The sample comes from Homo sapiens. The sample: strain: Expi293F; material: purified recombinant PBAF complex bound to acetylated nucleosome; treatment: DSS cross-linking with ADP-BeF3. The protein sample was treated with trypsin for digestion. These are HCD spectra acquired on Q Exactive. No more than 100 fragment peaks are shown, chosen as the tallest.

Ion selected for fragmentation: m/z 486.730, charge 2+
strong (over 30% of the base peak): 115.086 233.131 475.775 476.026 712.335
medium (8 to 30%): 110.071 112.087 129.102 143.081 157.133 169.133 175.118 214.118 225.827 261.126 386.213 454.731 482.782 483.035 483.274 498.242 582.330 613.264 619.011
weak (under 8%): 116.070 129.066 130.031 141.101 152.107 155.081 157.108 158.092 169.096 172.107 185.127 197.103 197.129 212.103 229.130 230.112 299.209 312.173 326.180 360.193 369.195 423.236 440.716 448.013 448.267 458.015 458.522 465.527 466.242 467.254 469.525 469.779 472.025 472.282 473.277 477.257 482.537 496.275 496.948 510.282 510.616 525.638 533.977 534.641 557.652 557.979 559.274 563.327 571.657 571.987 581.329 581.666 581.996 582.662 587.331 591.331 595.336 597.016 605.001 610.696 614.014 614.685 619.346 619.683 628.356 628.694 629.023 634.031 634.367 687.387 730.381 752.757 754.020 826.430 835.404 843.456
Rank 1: M(ox)IVDEGHR (99%)
PTMs: oxidation on M1
Theoretical neutral mass: 971.4495 Da
Bond coverage: 6 of 7
Identified fragments:
mz,ion
175.118,y1+
312.173,y2+
369.195,y3+
498.242,y4+
613.264,y5+
712.335,y6+
261.126,b2+
360.193,b3+
157.108,y1-H2O+
158.092,y1-NH3+
197.129,b2-CH4SO+
233.131,a2+
454.731,precursor-CH4SO++
110.071,imm. H
112.087,imm. R-NH3